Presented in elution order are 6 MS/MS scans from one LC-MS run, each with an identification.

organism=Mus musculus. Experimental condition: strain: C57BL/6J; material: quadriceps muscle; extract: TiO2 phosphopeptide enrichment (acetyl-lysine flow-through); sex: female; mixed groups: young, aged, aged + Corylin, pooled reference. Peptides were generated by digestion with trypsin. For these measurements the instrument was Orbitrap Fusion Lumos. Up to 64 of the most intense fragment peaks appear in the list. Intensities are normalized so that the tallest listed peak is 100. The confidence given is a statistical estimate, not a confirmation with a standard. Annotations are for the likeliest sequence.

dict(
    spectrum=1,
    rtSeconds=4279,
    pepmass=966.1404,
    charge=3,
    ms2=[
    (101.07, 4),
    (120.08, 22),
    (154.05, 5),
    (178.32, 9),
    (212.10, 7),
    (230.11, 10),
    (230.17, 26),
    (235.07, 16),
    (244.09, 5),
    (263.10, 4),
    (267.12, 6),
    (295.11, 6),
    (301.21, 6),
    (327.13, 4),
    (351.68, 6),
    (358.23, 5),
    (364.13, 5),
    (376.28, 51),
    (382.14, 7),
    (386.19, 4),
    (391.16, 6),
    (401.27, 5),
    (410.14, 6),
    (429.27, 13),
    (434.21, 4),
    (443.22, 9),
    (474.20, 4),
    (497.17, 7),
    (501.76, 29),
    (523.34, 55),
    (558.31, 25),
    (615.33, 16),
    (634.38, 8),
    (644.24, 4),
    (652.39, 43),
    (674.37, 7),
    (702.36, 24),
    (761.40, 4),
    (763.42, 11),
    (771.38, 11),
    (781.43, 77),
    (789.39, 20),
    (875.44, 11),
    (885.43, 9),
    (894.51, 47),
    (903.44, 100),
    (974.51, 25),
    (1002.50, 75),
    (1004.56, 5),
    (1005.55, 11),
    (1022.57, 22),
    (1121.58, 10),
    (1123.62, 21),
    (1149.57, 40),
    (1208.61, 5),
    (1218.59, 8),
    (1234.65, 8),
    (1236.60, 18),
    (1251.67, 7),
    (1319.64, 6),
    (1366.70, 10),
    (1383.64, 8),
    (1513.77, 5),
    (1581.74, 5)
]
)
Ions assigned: Imm-Q (101.07); Imm-F (120.08); internal-QT-H2O (212.10); internal-QT (230.11); intact tag (230.17); internal-SM(+15.99) (235.07); internal-DQ (244.09); internal-FD (263.10); internal-M(+15.99)F-CO (267.12); internal-M(+15.99)F (295.11); b1+ (301.21); b2+ (358.23); internal-FSM(+15.99)-H2O (364.13); y1+ (376.28); internal-FSM(+15.99) (382.14); internal-FDQ (391.16); a3+ (401.27); internal-M(+15.99)FD (410.14); b3+ (429.27); internal-SM(+15.99)FD (497.17); y2+ (523.34); b4+ (558.31); b5+ (615.33); y3-H2O+ (634.38); y3+ (652.39); a6+ (674.37); b6+ (702.36); a7+ (761.40); y4-H2O+ (763.42); b7-H2O+ (771.38); y4+ (781.43); b7+ (789.39); a8+ (875.44); b8-H2O+ (885.43); y5+ (894.51); b8+ (903.44); a9+ (974.51); b9+ (1002.50); y6-H2O+ (1004.56); y6-NH3+ (1005.55); y6+ (1022.57); a10+ (1121.58); y7+ (1123.62); b10+ (1149.57); a11+ (1208.61); b11-H2O+ (1218.59); y8-NH3+ (1234.65); b11+ (1236.60); y8+ (1251.67); b12-CH4SO+ (1319.64); y9+ (1366.70); b12+ (1383.64); y10+ (1513.77); b14-CH4SO+ (1581.74)
Match: (+229.16)-AGAEGSSNVFSM(+15.99)FDQTQIQ(+0.98)EFK(+229.16)
Confidence in the match: secure, 99%
Modifications: a TMT 6/10/11-plex tag on the N-terminus, oxidation on M12, deamidation on Q19 and a TMT 6/10/11-plex tag on K22
Protein match: Myosin regulatory light chain 11 (Myl11, P97457)
Taxon: Mus musculus
Neutral mass: 2895.399 Da
Order taken from the database: none

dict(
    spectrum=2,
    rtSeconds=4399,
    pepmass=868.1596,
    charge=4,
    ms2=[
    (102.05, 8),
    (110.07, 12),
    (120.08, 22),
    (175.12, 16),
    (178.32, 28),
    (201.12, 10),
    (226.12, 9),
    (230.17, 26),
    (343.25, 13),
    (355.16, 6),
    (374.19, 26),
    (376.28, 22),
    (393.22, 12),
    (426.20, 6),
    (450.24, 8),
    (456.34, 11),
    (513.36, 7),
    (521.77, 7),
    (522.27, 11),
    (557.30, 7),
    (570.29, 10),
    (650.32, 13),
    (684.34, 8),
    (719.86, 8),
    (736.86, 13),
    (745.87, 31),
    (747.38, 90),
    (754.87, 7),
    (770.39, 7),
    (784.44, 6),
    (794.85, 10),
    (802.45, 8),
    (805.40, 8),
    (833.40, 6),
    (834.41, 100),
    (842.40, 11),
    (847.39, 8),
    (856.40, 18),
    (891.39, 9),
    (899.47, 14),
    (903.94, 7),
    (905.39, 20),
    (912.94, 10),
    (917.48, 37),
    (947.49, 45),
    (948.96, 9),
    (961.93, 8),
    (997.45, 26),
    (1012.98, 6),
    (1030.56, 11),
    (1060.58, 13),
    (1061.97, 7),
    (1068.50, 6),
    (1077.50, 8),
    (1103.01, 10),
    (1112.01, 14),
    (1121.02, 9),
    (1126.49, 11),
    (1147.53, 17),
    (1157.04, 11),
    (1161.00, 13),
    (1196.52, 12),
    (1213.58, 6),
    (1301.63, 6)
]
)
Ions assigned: Imm-E (102.05); Imm-H (110.07); Imm-F (120.08); y1+ (175.12); internal-LS (201.12); internal-PQ (226.12); intact tag (230.17); b1+ (343.25); internal-PQQ(+0.98) (355.16); y6++ (374.19); y3+ (393.22); internal-PQQ(+0.98)A (426.20); b2+ (456.34); b3+ (513.36); y4+ (522.27); y10-H2O++ (557.30); y5+ (650.32); y6+ (747.38); b6-H2O+ (784.44); b6+ (802.45); y7+ (834.41); b15-H3PO4++ (856.40); y16++ (899.47); b15++ (905.39); b16-H3PO4++ (912.94); b7+ (917.48); y8+ (947.49); b16++ (961.93); b17++ (997.45); b18-H3PO4++ (1012.98); b8+ (1030.56); y9+ (1060.58); b18++ (1061.97); b19-H3PO4++ (1077.50); b20-H3PO4++ (1121.02); b19++ (1126.49); b20-H2O++ (1161.00); b21-H2O++ (1196.52); b11-H3PO4+ (1301.63)
Match: (+229.16)-LLGSSDDLS(+79.97)SDSEGHIAEESALLSPQQ(+0.98)AFR
Confidence in the match: probable, 85%
Modifications: a TMT 6/10/11-plex tag on the N-terminus, phosphorylation on S9 and deamidation on Q27
Protein match: TBC1 domain family member 1 (Tbc1d1, Q60949)
Taxon: Mus musculus
Neutral mass: 3468.609 Da
Order taken from the database: S4-D6, S9-G14, S20-A21, A28-F29

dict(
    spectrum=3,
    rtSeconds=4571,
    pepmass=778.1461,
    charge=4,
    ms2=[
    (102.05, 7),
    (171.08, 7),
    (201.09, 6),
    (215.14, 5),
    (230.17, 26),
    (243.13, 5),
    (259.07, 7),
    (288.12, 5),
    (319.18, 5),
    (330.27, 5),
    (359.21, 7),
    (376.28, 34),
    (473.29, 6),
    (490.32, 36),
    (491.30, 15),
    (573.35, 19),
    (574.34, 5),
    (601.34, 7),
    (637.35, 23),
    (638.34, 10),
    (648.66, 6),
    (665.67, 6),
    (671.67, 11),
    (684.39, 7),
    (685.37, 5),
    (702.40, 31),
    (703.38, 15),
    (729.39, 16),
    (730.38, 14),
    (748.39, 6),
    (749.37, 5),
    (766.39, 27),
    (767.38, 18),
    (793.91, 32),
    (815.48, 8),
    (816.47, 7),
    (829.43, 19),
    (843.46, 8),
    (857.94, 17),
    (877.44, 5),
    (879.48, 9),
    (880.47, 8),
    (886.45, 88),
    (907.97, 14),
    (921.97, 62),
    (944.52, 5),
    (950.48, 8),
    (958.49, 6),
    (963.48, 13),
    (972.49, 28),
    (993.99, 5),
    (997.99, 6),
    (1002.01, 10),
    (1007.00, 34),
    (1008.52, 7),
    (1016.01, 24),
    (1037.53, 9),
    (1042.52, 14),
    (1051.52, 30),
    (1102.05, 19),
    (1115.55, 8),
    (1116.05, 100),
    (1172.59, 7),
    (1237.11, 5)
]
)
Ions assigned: Imm-E (102.05); internal-EA (201.09); internal-LE-CO (215.14); intact tag (230.17); internal-LE (243.13); internal-SAQ(+0.98) (288.12); y3++ (319.18); b1+ (359.21); y1+ (376.28); y2-NH3+ (473.29); y2+ (490.32); y3-CH4SO+ (573.35); b3+ (601.34); y3+ (637.35); y4-CH4SO+ (702.40); b10++ (729.39); b4+ (730.38); y4-H2O+ (748.39); y4-NH3+ (749.37); y4+ (766.39); b11++ (793.91); y5-CH4SO+ (815.48); b12++ (829.43); b5+ (843.46); b13++ (857.94); b14-H2O++ (877.44); y5+ (879.48); b14++ (886.45); b15++ (921.97); y6-CH4SO+ (944.52); b16-H2O++ (963.48); b16++ (972.49); b17-H2O++ (1007.00); y6+ (1008.52); b17++ (1016.01); b18-H2O++ (1042.52); b18++ (1051.52); b19++ (1116.05); b20++ (1172.59); b21++ (1237.11)
Match: (+229.16)-ELEEISERLEEAGGATSAQ(+0.98)IEM(+15.99)NK(+229.16)
Confidence in the match: probable, 95%
Modifications: a TMT 6/10/11-plex tag on the N-terminus, deamidation on Q19, oxidation on M22 and a TMT 6/10/11-plex tag on K24
Neutral mass: 3108.555 Da
Order taken from the database: L2-E3, S6-E10

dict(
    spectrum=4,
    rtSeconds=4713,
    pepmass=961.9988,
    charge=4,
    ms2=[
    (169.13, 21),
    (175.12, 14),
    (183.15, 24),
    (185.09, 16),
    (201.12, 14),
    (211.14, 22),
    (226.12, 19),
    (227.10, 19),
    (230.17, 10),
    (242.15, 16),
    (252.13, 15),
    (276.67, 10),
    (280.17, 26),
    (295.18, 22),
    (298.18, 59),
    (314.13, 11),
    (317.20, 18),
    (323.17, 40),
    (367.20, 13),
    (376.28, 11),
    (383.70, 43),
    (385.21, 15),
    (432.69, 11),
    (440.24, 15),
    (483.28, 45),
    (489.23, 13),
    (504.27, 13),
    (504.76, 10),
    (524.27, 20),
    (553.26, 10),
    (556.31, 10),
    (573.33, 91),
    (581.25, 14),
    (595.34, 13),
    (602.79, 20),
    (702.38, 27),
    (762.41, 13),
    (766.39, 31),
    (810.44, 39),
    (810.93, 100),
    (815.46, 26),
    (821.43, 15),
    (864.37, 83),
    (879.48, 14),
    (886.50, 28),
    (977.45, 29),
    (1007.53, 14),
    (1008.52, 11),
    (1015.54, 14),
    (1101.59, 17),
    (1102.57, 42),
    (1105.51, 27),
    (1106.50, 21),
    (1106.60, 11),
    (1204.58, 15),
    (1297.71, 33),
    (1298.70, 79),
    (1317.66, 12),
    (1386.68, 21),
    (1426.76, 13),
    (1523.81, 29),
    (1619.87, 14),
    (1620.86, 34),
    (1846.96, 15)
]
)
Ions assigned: y1+ (175.12); internal-PL-CO (183.15); internal-SP (185.09); internal-LS (201.12); internal-PL (211.14); internal-PGA (226.12); internal-PE (227.10); intact tag (230.17); internal-LQ (242.15); internal-PPG (252.13); internal-LSP-H2O (280.17); internal-LSP (298.18); internal-SPE (314.13); b1+ (317.20); internal-PPGA (323.17); internal-SPLS (385.21); b3-H3PO4+ (483.28); internal-PLSPE (524.27); a3+ (553.26); y5-NH3+ (556.31); y5+ (573.33); b3+ (581.25); internal-PLSPLS (595.34); y6+ (702.38); b6-H3PO4+ (766.39); y16++ (810.44); y16++ isotope (810.93); y7+ (815.46); b6+ (864.37); b7-H3PO4+ (879.48); y8+ (886.50); b7+ (977.45); b8-H3PO4+ (1007.53); y10+ (1101.59); b8+ (1105.51); b9-H3PO4+ (1106.60); b9+ (1204.58); y12+ (1297.71); b10+ (1317.66); b11-H2O+ (1386.68); y16+ (1619.87)
Match: (+229.16)-SPS(+79.97)PGELQVLSPLSPLSPEPPGAPVSQALQ(+0.98)PTSLR with an M+1 precursor
Confidence in the match: probable, 90%
Modifications: a TMT 6/10/11-plex tag on the N-terminus, phosphorylation on S3 and deamidation on Q30
Protein match: Synaptopodin 2-like protein (Synpo2l, Q8BWB1)
Taxon: Mus musculus
Neutral mass: 3843.966 Da (M+1 peak)
Order taken from the database: P2-S3, P4-E6, S11-E19, P20-A23, P24-V25, S26-Q27, P31-L34

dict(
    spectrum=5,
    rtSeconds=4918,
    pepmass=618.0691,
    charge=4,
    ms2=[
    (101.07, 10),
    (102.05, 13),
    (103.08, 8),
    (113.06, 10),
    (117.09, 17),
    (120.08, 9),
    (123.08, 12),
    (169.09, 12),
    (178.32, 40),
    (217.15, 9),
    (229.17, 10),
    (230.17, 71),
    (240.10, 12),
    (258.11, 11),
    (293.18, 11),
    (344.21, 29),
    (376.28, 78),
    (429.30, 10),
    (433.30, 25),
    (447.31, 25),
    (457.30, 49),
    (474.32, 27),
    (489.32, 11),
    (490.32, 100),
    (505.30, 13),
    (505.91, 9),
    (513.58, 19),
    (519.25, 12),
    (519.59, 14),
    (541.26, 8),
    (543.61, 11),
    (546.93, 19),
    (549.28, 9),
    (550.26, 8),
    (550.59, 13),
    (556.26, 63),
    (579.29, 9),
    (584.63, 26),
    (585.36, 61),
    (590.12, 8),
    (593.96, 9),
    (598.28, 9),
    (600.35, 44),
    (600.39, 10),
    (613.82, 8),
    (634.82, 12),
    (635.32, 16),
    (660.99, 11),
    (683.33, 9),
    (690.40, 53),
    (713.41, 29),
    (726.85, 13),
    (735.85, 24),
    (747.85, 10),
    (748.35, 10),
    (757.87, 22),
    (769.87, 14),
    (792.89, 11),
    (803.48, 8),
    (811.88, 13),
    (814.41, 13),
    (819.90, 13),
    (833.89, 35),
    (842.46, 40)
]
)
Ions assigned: Imm-Q (101.07); Imm-E (102.05); y2++ (217.15); intact tag (230.17); internal-AEG-H2O (240.10); internal-AEG (258.11); b1+ (344.21); y1+ (376.28); a2+ (429.30); y2+ (433.30); b2+ (457.30); y3+ (490.32); b3+ (585.36); precursor-NH3++++ (613.82); y5+ (690.40); b4+ (713.41); y12++ (757.87); y6+ (803.48); y13++ (814.41); b5+ (842.46)
Match: (+229.16)-NLQQEISDLTEQIAEGGK(+229.16) plus a calcium ion in place of two protons (+37.947 Da), site not determined
Confidence in the match: probable, 90%
Neutral mass: 2468.247 Da

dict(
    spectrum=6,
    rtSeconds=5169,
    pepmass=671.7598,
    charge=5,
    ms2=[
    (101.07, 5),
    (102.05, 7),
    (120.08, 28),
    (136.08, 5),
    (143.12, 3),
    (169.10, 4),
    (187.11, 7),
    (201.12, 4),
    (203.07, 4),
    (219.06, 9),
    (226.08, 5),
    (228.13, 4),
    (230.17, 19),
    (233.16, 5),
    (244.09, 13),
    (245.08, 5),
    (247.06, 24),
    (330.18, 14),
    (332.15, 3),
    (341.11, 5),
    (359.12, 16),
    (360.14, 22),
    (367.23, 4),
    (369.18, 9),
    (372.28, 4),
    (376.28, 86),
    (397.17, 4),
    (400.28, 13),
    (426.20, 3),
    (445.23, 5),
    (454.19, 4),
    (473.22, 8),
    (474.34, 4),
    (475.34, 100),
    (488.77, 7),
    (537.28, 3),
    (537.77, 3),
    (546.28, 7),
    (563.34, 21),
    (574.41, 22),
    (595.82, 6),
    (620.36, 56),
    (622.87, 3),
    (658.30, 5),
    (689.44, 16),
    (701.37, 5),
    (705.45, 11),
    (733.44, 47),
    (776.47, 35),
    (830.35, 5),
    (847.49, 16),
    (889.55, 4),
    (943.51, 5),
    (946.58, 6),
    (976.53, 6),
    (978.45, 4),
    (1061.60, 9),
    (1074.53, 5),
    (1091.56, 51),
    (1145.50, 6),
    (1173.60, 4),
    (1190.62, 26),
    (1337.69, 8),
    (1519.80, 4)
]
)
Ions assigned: Imm-Q (101.07); Imm-E (102.05); Imm-F (120.08); Imm-Y (136.08); internal-SV-H2O (169.10); internal-SV (187.11); internal-LS (201.12); internal-SD (203.07); internal-PC(+45.99)-CO (219.06); internal-NE-H2O (226.08); internal-IN (228.13); intact tag (230.17); internal-NE (244.09); internal-ED (245.08); internal-PC(+45.99) (247.06); internal-NED-H2O (341.11); internal-NED (359.12); internal-PC(+45.99)I (360.14); a2+ (372.28); y1+ (376.28); b2+ (400.28); internal-PC(+45.99)IL (473.22); y2+ (475.34); b3+ (563.34); y3+ (574.41); b4+ (620.36); internal-PC(+45.99)ILGQ (658.30); y4+ (689.44); a5+ (705.45); b5+ (733.44); y5+ (776.47); b6+ (847.49); y6+ (889.55); y7+ (946.58); b7+ (976.53); y8+ (1061.60); b8-NH3+ (1074.53); b8+ (1091.56); b9-NH3+ (1173.60); b9+ (1190.62); b10+ (1337.69); b12-H2O+ (1519.80)
Match: (+229.16)-GLYGINEDVFLSVPC(+45.99)ILGQN(+0.98)GISDVVK(+229.16)
Confidence in the match: probable, 95%
Modifications: a TMT 6/10/11-plex tag on the N-terminus, methylthio (MMTS) blocking on C15, deamidation on N20 and a TMT 6/10/11-plex tag on K27
Protein match: L-lactate dehydrogenase A chain (Ldha, P06151)
Taxon: Mus musculus
Neutral mass: 3353.763 Da
Order taken from the database: G1-L2, L11-Q19